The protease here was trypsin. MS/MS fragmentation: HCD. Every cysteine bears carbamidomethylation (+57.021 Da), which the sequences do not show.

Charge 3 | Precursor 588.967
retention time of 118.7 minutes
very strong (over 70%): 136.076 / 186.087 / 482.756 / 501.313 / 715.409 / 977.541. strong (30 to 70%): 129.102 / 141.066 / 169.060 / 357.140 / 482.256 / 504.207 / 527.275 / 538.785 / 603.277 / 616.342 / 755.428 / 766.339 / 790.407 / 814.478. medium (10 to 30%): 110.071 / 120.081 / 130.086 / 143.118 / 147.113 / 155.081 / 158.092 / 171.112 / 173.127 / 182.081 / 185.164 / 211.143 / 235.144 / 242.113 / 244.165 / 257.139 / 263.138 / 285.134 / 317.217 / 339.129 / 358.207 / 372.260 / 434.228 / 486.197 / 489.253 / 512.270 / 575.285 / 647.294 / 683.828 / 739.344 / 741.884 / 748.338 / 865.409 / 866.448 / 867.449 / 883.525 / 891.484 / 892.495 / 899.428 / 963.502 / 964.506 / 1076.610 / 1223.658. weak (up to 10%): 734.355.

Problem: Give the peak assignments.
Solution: 147.113: y1 +K, 244.165: y2 +P, 501.313: y4 +TR, 616.342: y5 +D, 715.409: y6 +V, 358.207: y6++, 814.478: y7 +V, 977.541: y8 +Y, 1076.610: y9 +V, 741.884: y13++, 790.407: y14++ +P, 527.275: y14+++, 186.087: b2 +AN, 129.102: y1-H2O, 130.086: y1-NH3, 169.060: b2-NH3, 158.092: a2, 155.081: PG internal, 235.144: VY-CO internal, 242.113: PGS internal, 263.138: VY internal, 357.140: PGSD internal, 504.207: PGSDF internal, 603.277: PGSDFV internal, 120.081: immonium F, 136.076: immonium Y

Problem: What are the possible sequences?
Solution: ANPGSDFVYVVDTRPK
Estimated confidence: confident, 99%
Lower-ranked matches: none in contention